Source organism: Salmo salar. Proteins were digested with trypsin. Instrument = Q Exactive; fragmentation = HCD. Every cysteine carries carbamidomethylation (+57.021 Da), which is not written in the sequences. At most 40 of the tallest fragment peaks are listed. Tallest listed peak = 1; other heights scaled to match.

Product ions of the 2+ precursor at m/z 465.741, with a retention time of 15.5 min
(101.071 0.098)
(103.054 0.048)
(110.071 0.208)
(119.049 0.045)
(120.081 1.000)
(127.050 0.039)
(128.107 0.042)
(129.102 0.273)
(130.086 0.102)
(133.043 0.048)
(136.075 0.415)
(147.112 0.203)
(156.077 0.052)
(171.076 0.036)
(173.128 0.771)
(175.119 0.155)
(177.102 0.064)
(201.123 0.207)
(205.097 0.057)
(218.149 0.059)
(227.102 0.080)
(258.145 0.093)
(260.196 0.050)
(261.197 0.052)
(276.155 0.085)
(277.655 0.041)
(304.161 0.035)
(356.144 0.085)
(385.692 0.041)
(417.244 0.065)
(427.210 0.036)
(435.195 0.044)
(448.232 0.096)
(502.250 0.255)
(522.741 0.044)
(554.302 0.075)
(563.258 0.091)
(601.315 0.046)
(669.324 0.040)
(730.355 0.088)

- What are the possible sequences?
    TVEVPEEK - confident, 99%

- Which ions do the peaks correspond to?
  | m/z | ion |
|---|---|
| 173.128 | a2 |
| 129.102 | y1-H2O |
| 502.250 | y4 |
| 201.123 | b2 |
| 147.112 | y1 |
| 130.086 | y1-NH3 |
| 258.145 | y2-H2O |
| 730.355 | y6 |
| 276.155 | y2 |
| 356.144 | internal-PEE |
| 601.315 | y5 |

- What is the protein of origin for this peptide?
  CD44 antigen (LOC106561308, A0A1S3KPF0), residues 168 to 175.

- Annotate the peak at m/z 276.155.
  m/z 276.155 is due to y2, that is, the last 2 residues (EK), charge 1+.

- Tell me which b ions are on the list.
  b2.

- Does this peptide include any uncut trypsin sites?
  The peptide contains none.